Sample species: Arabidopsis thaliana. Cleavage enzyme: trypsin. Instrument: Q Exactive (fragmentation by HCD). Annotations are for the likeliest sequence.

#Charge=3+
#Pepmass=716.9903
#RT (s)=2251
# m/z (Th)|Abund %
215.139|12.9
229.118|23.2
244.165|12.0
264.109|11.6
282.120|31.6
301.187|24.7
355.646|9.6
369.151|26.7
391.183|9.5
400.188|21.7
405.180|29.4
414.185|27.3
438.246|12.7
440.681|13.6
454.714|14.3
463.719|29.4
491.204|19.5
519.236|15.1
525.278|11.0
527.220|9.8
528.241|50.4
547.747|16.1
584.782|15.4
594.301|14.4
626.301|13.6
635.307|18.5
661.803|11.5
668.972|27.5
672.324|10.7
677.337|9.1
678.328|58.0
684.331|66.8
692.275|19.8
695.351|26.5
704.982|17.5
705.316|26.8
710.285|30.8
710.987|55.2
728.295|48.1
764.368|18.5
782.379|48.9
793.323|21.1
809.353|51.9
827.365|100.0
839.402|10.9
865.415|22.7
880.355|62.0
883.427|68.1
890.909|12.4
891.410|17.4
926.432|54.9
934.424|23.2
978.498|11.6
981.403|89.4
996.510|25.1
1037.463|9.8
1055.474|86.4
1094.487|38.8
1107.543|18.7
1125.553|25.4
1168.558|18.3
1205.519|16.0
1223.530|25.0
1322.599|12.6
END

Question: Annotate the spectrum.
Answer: 244.165 [y2 +PK], 301.187 [y3 +G], 438.246 [y4 +H], 525.278 [y5 +S], 692.275 [y6 +S[Phospho]], 793.323 [y7 +T], 880.355 [y8 +S], 440.681 [y8^2], 981.403 [y9 +T], 491.204 [y9^2], 1094.487 [y10 +L], 547.747 [y10^2], 1223.530 [y11 +E], 1322.599 [y12 +V], 661.803 [y12^2], 890.909 [y18^2], 934.424 [y19^2 +S], 668.972 [y20^3 +H], 282.120 [b3 +GSH], 369.151 [b4 +S], 527.220 [b6 +GT], 728.295 [b9 +GGS], 827.365 [b10 +V], 414.185 [b10^2], 926.432 [b11 +V], 463.719 [b11^2], 1055.474 [b12 +E], 528.241 [b12^2], 1168.558 [b13 +L], 584.782 [b13^2], 635.307 [b14^2 +T], 594.301 [y6-98], 695.351 [y7-98], 782.379 [y8-98], 883.427 [y9-98], 996.510 [y10-98], 1125.553 [y11-98], 1205.519 [y11-18], 710.285 [b9-18], 355.646 [b9-18^2], 809.353 [b10-18], 405.180 [b10-18^2], 454.714 [b11-18^2], 1037.463 [b12-18], 519.236 [b12-18^2], 626.301 [b14-18^2], 684.331 [precursor-98^3], 710.987 [precursor-18^3], 215.139 [int(LT)], 229.118 [int(VE)], 891.410 [y18^2 isotope]

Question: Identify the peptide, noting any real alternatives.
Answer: GSHSGTGGSVVELTSTS[Phospho]SHGPK
Conf.: 0.85
Alternatives: GSHSGTGGSVVELTSTSS[Phospho]HGPK - 0.10